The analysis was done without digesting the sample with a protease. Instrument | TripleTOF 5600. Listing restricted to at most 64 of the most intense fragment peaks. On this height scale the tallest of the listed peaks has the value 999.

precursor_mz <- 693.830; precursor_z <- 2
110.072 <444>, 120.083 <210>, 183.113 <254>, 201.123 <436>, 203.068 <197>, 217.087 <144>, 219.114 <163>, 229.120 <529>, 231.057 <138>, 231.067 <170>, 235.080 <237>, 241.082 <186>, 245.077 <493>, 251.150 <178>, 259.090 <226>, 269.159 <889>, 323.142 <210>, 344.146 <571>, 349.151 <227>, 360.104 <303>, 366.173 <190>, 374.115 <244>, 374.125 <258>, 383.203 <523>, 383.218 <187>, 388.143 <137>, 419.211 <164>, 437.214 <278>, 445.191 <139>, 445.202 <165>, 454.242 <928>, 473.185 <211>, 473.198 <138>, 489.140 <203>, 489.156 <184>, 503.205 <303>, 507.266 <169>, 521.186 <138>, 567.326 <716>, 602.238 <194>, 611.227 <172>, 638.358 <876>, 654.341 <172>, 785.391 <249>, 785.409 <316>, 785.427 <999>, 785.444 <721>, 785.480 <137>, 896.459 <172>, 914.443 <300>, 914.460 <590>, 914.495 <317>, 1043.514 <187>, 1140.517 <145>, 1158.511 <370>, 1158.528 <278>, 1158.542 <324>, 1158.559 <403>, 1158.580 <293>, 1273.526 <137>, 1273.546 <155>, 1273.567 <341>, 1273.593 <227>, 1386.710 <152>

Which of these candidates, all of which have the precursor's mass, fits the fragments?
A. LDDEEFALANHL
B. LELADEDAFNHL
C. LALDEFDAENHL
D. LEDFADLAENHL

Candidate A. The b and y ions that match come to 14 for A, 3 for B, 3 for C and 3 for D.

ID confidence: high
Assignments: 110.072 -> H immonium, 120.083 -> F immonium, 201.123 -> a2, 219.114 -> internal-FA, 229.120 -> b2, 241.082 -> internal-EE-18, 245.077 -> internal-DE, 251.150 -> y2-18, 259.090 -> internal-EE, 269.159 -> y2, 344.146 -> b3, 360.104 -> internal-DDE, 366.173 -> y3-17, 383.203 -> y3, 437.214 -> y4-17, 445.191 -> a4, 454.242 -> y4, 473.185 -> b4, 521.186 -> internal-DEEF, 567.326 -> y5, 602.238 -> b5, 638.358 -> y6, 785.427 -> y7, 896.459 -> y8-18, 914.460 -> y8, 1043.514 -> y9, 1140.517 -> y10-18, 1158.542 -> y10, 1273.567 -> y11